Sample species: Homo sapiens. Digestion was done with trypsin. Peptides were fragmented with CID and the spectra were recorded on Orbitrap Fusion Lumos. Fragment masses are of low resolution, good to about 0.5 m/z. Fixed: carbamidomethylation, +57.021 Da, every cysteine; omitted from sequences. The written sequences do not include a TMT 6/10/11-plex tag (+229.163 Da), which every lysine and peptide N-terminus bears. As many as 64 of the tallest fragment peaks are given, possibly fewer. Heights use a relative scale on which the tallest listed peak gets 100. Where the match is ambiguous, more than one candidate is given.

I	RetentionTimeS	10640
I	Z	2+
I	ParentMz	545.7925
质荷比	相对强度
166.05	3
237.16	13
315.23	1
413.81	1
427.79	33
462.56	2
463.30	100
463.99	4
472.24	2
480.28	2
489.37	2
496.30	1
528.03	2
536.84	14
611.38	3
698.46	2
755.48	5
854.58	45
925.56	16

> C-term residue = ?
Phenylalanine [F].

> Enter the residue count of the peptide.
8 residues long.

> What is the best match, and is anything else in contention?
#1 YAFSGVAF (confidence 0.99)

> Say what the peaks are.
166.05 y_1, 237.16 y_2, 536.84 parent-H2O++, 611.38 b_3, 755.48 b_5, 854.58 b_6, 925.56 b_7

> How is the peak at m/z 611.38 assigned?
For m/z 611.38, the assignment is b_3: the first 3 residues (YAF), charge 1+.